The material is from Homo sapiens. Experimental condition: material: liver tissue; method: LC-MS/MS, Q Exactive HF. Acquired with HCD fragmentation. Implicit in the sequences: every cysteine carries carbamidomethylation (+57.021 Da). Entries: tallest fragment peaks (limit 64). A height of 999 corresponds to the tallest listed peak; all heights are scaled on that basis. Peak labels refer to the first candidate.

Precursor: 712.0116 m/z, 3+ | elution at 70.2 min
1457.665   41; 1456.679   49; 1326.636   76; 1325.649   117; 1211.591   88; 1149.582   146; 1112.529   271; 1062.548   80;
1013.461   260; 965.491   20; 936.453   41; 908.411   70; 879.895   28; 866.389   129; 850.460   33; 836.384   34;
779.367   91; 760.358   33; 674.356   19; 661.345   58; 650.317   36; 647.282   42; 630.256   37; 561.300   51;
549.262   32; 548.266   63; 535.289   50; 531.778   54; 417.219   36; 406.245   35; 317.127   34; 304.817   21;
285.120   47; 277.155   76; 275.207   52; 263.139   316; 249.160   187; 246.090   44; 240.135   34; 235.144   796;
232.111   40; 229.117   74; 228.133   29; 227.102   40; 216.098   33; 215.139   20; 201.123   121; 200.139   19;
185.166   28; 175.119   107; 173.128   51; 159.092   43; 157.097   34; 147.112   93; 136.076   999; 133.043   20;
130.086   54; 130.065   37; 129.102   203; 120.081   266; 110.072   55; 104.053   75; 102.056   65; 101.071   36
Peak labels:
136.076  immonium Y
235.144  a2
263.139  b2
1112.529  y9
120.081  immonium F
1013.461  y8
129.102  y1-H2O
866.389  y7
201.123  LS internal
1325.649  y11
147.112  y1
779.367  y6
1211.591  y10
104.053  immonium M
102.056  immonium E
130.086  y1-NH3
275.207  y2
173.128  LS-CO internal
535.289  y4
1456.679  y12
246.090  MN internal
936.453  y17++
650.317  y5
406.245  y3
836.384  y15++
317.127  AMN internal
216.098  GSA internal
879.895  y16++
Top candidate: YVLSGSAMNVVFSEDEMKK
Assignment confidence: confident
Source protein: Carbamoyl-phosphate synthase [ammonia], mitochondrial (CPS1, P31327)